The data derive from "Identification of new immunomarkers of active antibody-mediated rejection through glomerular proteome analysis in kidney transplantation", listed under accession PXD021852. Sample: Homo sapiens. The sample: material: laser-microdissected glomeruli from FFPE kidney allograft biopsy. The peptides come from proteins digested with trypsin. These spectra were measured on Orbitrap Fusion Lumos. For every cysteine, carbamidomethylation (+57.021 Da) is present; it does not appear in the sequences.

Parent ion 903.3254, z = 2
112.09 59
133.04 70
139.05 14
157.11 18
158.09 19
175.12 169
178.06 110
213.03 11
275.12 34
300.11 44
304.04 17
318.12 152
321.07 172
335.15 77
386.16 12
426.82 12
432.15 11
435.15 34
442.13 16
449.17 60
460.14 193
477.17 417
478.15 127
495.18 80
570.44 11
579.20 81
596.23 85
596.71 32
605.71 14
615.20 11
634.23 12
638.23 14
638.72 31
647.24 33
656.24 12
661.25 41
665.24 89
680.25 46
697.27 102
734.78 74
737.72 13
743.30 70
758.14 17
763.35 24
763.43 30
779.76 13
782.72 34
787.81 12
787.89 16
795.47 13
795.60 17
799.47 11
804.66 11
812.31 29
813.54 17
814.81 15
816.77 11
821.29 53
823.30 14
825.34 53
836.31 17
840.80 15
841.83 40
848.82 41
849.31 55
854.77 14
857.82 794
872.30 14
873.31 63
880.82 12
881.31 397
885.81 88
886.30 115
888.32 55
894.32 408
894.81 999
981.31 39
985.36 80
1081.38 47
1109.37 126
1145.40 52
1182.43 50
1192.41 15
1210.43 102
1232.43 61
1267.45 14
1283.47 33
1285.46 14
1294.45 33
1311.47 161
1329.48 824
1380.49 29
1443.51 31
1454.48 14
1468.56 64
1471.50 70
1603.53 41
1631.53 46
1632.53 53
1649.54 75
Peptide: CCRPSCCQTTCCR - high
Modifications: only the fixed ones; Chemical formula: C63H108N26O24S6; Theoretical neutral mass: 1804.6354 Da; Error: +0.5 ppm; Precursor neutral mass: 1804.636 Da
Annotated peaks:
- y1 +R, 175.12
- y2 +C, 335.15
- y3 +C, 495.18
- y4 +T, 596.23
- y5 +T, 697.27
- y6 +Q, 825.34
- y7 +C, 985.36
- y8 +C, 1145.40
- y9 +S, 1232.43
- y10 +P, 1329.48
- y10++, 665.24
- y11++ +R, 743.30
- y12++ +C, 823.30
- b2 +CC, 321.07
- b3 +R, 477.17
- b5 +PS, 661.25
- b6 +C, 821.29
- b7 +C, 981.31
- b8 +Q, 1109.37
- b9 +T, 1210.43
- b9++, 605.71
- b10 +T, 1311.47
- b10++, 656.24
- b11 +C, 1471.50
- b12 +C, 1631.53
- y1-H2O, 157.11
- y1-NH3, 158.09
- y2-NH3, 318.12
- y3-NH3, 478.15
- y4-NH3, 579.20
- y5-NH3, 680.25
- y11-NH3, 1468.56
- y11-NH3++, 734.78
- b3-NH3, 460.14
- b9-H2O, 1192.41
- b9-H2O++, 596.71
- b10-NH3, 1294.45
- b10-H2O++, 647.24
- b11-NH3, 1454.48
- a1, 133.04
- a3, 449.17
- a8, 1081.38
- a9, 1182.43
- a10, 1283.47
- a11, 1443.51
- a12, 1603.53
- precursor-H2O++, 894.32
- precursor-NH3++, 894.81
- Imm-R-NH3, 112.09
- b12 iso1, 1632.53